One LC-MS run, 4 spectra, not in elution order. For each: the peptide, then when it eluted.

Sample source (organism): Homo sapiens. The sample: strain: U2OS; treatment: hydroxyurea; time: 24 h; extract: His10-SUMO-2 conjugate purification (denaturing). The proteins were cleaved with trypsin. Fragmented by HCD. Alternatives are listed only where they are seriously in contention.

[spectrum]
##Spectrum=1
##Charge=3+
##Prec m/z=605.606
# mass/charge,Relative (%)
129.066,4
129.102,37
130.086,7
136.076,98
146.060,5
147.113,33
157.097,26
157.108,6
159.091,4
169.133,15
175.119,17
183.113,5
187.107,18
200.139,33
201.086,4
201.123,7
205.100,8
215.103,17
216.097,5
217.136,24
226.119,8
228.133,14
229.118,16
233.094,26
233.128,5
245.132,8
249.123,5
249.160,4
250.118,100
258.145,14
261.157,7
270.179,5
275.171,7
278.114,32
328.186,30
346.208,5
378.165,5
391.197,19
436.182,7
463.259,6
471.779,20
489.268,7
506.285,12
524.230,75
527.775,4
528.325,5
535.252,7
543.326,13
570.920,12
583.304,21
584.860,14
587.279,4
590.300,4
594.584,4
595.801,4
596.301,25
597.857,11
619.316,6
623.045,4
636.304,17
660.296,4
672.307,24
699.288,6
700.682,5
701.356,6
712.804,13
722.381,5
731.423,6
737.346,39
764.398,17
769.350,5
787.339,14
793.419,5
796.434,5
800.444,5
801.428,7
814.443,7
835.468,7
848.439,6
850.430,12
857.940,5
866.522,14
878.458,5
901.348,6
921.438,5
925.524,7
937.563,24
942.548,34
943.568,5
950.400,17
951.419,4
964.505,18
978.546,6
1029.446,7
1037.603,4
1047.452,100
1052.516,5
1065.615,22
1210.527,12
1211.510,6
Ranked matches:
- NYLDVYPYDHWSDK (0.99)
Fragment assignments: 129.102: y1-H2O, 130.086: y1-NH3, 136.076: immonium Y, 147.113: y1, 159.091: immonium W, 250.118: a2, 278.114: b2, 328.186: LDV internal, 378.165: DVY internal, 391.197: b3, 524.230: y8++, 535.252: y4, 587.279: b5-H2O, 672.307: y5, 699.288: PYDHW internal, 712.804: y11++, 769.350: y12++, 787.339: y6, 950.400: y7, 1029.446: y8-H2O, 1047.452: y8, 1210.527: y9
RT: 75.9 min

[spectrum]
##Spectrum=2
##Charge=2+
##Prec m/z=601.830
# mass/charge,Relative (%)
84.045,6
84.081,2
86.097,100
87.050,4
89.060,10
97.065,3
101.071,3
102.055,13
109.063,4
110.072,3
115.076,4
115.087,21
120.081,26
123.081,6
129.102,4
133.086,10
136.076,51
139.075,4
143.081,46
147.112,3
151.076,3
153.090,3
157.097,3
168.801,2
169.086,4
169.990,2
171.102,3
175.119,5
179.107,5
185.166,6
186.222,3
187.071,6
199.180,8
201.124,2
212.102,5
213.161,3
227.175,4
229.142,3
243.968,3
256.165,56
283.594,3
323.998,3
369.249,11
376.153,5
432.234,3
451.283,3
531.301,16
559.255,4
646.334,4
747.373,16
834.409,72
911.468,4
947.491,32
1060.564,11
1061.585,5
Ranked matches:
- (carb)-VLISTDVWAR (0.99)
Fragment assignments: 86.097: immonium L/I, 115.087: a1, 143.081: b1, 175.119: y1, 199.180: LI-CO internal, 201.124: IS internal, 227.175: LI internal, 256.165: b2, 369.249: b3, 432.234: y3, 531.301: y4, 646.334: y5, 747.373: y6, 834.409: y7, 947.491: y8, 1060.564: y9
RT: 106.5 min

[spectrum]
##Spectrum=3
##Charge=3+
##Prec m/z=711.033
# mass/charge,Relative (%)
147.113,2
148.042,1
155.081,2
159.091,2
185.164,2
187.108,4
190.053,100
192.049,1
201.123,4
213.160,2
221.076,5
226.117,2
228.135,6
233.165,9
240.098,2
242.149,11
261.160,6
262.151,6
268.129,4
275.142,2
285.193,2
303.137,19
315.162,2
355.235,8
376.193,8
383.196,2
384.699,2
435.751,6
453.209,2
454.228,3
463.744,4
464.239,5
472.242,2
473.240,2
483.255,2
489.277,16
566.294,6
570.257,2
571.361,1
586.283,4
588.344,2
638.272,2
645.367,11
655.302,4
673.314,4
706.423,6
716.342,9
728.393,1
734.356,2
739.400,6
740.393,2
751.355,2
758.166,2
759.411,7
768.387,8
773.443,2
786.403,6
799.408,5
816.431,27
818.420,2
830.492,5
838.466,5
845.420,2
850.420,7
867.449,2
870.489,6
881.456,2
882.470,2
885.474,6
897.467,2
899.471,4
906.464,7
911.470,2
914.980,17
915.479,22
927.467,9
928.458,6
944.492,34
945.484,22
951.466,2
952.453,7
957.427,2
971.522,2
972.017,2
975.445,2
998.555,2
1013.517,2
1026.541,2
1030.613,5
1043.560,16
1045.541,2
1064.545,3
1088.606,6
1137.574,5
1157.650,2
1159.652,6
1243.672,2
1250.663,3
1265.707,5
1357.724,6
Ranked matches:
- (ac)-M(ox)LPSTSVNSLVQGNGVLNSR (0.99)
Fragment assignments: 185.164: LV-CO internal, 187.108: SV internal, 190.053: b1, 201.123: SL internal, 213.160: LV internal, 228.135: VQ internal, 262.151: y2, 275.142: a2, 303.137: b2, 376.193: y3, 463.744: y9-H2O++, 464.239: y9-NH3++, 472.242: PSTSV internal, 489.277: y4, 570.257: b5-H2O, 586.283: PSTSVN internal, 588.344: y5, 645.367: y6, 759.411: y7, 799.408: y8-NH3, 816.431: y8, 906.464: y18-NH3++, 914.980: y18++, 915.479: y18++ M+1, 927.467: y9-NH3, 944.492: y9, 957.427: b9-H2O, 971.522: y19++, 972.017: y19++ M+1, 975.445: b9, 1026.541: y10-NH3, 1043.560: y10, 1243.672: y12, 1357.724: y13
RT: 95.5 min

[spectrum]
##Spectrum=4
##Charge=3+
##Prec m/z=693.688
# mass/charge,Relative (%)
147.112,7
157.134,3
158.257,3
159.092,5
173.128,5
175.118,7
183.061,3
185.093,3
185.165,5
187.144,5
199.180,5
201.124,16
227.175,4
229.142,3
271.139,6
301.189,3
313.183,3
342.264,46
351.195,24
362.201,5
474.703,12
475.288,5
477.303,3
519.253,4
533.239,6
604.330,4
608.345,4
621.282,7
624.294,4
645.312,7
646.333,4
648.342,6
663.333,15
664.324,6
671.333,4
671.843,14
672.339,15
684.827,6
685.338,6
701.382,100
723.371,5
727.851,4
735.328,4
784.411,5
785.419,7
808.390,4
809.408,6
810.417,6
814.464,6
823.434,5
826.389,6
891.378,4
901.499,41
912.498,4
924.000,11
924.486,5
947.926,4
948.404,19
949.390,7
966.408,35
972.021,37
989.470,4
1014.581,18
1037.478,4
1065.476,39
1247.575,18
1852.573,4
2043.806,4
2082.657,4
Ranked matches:
- (pyro)-QMHQINSSGVLSLPELSQK (0.99)
Fragment assignments: 147.112: y1, 173.128: LS-CO internal, 201.124: LS internal, 229.142: y4-H2O++, 351.195: y6++, 362.201: y3, 474.703: b9-H2O++, 475.288: y4, 533.239: b10++, 604.330: y5, 621.282: b5, 624.294: b12-H2O++, 701.382: y6, 735.328: b6, 814.464: y7, 891.378: b8-H2O, 901.499: y8, 948.404: b9-H2O, 949.390: b9-NH3, 966.408: b9, 1014.581: y9, 1037.478: a10, 1065.476: b10, 1247.575: b12-H2O
RT: 89.7 min